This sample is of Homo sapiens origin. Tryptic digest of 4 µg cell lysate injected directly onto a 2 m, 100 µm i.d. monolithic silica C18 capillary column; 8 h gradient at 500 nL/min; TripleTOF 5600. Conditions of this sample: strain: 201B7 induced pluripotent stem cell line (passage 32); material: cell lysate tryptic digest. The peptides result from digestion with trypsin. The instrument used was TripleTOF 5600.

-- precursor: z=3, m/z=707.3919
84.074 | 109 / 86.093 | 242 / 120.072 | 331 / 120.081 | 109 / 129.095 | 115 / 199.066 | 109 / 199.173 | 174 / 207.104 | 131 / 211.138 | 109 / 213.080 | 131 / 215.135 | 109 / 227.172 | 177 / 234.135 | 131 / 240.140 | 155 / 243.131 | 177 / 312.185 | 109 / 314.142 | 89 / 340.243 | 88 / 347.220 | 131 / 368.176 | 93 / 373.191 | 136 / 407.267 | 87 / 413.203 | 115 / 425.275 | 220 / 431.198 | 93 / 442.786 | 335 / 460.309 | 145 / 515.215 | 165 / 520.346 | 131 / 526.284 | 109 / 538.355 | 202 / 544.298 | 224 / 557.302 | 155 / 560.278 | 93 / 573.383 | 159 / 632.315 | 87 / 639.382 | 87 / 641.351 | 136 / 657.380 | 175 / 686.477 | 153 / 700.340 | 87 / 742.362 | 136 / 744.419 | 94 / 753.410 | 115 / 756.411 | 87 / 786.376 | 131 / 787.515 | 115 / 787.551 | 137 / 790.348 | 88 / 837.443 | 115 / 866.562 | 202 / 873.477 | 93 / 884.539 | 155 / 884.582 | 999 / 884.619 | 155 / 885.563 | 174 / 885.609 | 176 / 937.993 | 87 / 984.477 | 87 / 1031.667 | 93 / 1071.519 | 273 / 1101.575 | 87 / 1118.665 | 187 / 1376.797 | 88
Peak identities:
y(3) +ISK	347.220
y(4) +L	460.309
y(5) +L	573.383
y(6) +L	686.477
y(7) +T	787.515
y(8) +P	884.582
y(8)²⁺	442.786
y(9) +F	1031.667
y(10) +S	1118.665
b(2) +IL	227.172
b(5) +STE	544.298
b(6) +L	657.380
b(7) +S	744.419
y(8)-H2O	866.562
b(5)-H2O	526.284
b(6)-H2O	639.382
b(9)-H2O	984.477
b(10)-H2O	1071.519
internal PTLL	425.275
internal PTLLL	538.355
imm F	120.081
Putative IDs:
* ILSTELSEESFPTLLLISK - confident, 99%
Theoretical neutral mass: 2119.1664 Da
Precursor error: -5.9 ppm
Share of listed intensity explained: 44%
Backbone bonds with an ion: 12 of 18
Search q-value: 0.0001
Source protein: Kinetochore-associated protein 1 (KNTC1, P50748)
Residues: 1607-1625
Species: Homo sapiens
Stretches of unproven order: S3-E5, I17-K19